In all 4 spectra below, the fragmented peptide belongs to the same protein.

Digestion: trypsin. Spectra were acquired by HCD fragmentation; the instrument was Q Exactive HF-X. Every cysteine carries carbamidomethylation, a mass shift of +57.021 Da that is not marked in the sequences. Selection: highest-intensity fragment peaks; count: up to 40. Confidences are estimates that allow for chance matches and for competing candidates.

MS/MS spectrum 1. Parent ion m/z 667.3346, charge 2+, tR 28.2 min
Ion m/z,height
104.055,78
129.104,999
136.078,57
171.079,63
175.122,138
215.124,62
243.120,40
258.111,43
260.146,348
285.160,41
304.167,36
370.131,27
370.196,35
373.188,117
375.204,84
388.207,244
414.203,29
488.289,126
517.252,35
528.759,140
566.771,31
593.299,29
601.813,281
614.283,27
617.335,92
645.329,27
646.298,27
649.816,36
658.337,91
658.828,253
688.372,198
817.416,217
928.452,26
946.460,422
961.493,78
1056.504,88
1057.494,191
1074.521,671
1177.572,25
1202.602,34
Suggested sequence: MKQEEAELAER - firm, 99%
Fragment assignments: {"y9": 1074.521, "y8": 946.460, "b2": 260.146, "y10²⁺": 601.813, "b3": 388.207, "y7": 817.416, "y6": 688.372, "y9-NH3": 1057.494, "y9-H2O²⁺": 528.759, "y1": 175.122, "y4": 488.289, "y5": 617.335, "y9-H2O": 1056.504, "y3": 375.204, "imm. M": 104.055, "internal QE": 258.111, "b2-NH3": 243.120, "y2": 304.167, "b4": 517.252, "b3-H2O": 370.196, "y10-NH3²⁺": 593.299, "b5": 646.298, "y8-H2O": 928.452}

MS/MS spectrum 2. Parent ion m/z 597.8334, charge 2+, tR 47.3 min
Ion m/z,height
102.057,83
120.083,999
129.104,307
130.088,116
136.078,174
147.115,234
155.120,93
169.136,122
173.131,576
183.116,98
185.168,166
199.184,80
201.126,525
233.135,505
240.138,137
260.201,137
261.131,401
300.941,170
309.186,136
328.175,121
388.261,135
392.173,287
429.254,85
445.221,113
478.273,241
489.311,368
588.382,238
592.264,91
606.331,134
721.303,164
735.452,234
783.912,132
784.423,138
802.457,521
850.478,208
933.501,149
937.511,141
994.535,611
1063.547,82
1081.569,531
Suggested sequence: LSGSDFVTQLK - firm, 99%
Fragment assignments: {"imm. F": 120.083, "y9": 994.535, "a2": 173.131, "y10": 1081.569, "b2": 201.126, "y4": 489.311, "y1-H2O": 129.104, "y5": 588.382, "y6": 735.452, "y1": 147.115, "y7": 850.478, "y8": 937.511, "y2": 260.201, "b3-H2O": 240.138, "y3": 388.261, "y1-NH3": 130.088, "b2-H2O": 183.116}

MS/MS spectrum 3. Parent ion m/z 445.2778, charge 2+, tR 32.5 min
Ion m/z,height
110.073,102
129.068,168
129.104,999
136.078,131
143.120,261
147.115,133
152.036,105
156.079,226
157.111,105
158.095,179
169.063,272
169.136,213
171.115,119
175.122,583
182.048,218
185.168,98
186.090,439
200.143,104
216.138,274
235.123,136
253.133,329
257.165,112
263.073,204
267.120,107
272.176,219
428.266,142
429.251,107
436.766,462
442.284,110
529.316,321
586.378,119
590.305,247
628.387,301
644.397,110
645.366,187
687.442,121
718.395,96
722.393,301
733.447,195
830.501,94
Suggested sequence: RFVALGAR - firm, 99%
Fragment assignments: {"y1": 175.122, "parent-NH3²⁺": 436.766, "y7": 733.447, "y1-NH3": 158.095, "y6": 586.378, "b6": 644.397}

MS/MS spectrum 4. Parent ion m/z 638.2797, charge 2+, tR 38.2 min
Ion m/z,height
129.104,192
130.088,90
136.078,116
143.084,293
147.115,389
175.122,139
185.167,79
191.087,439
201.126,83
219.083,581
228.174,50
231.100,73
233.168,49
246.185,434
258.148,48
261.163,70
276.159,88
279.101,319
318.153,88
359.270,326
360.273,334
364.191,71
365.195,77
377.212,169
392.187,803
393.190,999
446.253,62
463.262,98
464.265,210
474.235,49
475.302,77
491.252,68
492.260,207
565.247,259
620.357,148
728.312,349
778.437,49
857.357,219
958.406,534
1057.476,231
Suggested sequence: SMVTEYGMSDR - firm, 99%
Fragment assignments: {"b2": 219.083, "y8": 958.406, "a2": 191.087, "y6": 728.312, "y5": 565.247, "y9": 1057.476, "y7": 857.357, "y1": 175.122, "imm. Y": 136.078, "b3": 318.153}

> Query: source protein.
ATP-dependent zinc metalloprotease FtsH (ftsH, A0A4R9CGJ7, Carnobacterium divergens).

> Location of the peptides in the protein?
LSGSDFVTQLK (39-49), RFVALGAR (213-220), SMVTEYGMSDR (537-547), MKQEEAELAER (666-676).

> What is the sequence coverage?
Sequence coverage: 41/724 residues, 6%.